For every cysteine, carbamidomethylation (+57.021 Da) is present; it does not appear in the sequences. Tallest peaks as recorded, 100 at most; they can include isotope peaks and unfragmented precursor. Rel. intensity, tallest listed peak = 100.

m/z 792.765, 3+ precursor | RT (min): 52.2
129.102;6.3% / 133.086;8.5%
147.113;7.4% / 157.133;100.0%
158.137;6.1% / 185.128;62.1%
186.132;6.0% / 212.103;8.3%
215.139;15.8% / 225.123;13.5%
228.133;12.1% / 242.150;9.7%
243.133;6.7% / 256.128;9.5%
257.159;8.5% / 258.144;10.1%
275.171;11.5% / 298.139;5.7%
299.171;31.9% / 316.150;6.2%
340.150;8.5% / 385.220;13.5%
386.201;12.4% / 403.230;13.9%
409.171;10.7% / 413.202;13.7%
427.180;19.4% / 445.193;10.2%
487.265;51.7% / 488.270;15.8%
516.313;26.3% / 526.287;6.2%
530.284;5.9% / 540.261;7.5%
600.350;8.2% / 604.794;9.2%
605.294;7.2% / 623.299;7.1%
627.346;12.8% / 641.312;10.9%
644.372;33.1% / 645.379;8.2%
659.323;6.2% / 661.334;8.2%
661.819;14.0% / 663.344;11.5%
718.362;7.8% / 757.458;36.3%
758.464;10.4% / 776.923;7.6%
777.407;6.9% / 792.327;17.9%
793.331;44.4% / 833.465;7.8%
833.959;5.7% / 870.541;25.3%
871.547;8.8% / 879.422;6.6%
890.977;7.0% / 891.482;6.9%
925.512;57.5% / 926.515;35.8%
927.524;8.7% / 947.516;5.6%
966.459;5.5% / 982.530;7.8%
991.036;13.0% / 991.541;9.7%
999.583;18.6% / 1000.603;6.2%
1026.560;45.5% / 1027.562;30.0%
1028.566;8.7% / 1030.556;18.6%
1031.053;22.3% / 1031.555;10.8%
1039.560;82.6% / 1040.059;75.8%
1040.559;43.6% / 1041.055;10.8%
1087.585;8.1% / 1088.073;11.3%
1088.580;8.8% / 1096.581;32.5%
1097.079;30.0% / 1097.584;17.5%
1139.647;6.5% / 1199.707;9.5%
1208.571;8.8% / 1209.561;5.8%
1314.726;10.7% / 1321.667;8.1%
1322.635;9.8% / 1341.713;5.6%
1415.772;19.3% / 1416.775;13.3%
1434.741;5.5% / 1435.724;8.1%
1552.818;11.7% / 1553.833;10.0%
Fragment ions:
147.113  y1 +K
275.171  y2 +Q
403.230  y3 +Q
516.313  y4 +L
644.372  y5 +Q
757.458  y6 +L
870.541  y7 +L
999.583  y8 +E
1199.707  y10 +SL
600.350  y10++
1314.726  y11 +D
1415.772  y12 +T
1552.818  y13 +H
776.923  y13++
833.465  y14++ +L
890.977  y15++ +D
947.516  y16++ +I
991.036  y17++ +S
1039.560  y18++ +P
1096.581  y19++ +N
185.128  b2 +AI
299.171  b3 +N
129.102  y1-H2O
257.159  y2-H2O
258.144  y2-NH3
385.220  y3-H2O
386.201  y3-NH3
627.346  y5-NH3
1030.556  y18-H2O++
1087.585  y19-H2O++
1088.073  y19-NH3++
157.133  a2
212.103  int(NP)
215.139  int(LE-CO)
225.123  int(LE-H2O)
228.133  int(IN)
242.150  int(LQ)
243.133  int(LE)
298.139  int(SID-H2O)
316.150  int(SID)
413.202  int(PSID)
445.193  int(DSLE)
526.287  int(PSIDL)
663.344  int(PSIDLH)
158.137  a2 isotope
186.132  b2 isotope
645.379  y5 isotope
758.464  y6 isotope
833.959  y14++ isotope
871.547  y7 isotope
891.482  y15++ isotope
991.541  y17++ isotope
1031.053  y18-H2O++ isotope
1031.555  y18-H2O++ 2nd isotope
1040.059  y18++ isotope
1040.559  y18++ 2nd isotope
1041.055  y18++ 3rd isotope
1088.580  y19-NH3++ isotope
1097.079  y19++ isotope
1097.584  y19++ 2nd isotope
1416.775  y12 isotope
1553.833  y13 isotope
Peptide: AINPSIDLHTDSLELLQLQQK (high, 99%)
Modified residues: none | Monoisotopic mass: 2375.2696 Da | Matched intensity: 67% | Protein's organism: Homo sapiens | Neutral mass: 2375.273 Da | Stretches of unproven order: A1-I2, S12-L13

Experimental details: Source species: Homo sapiens. Fragmentation mode: HCD.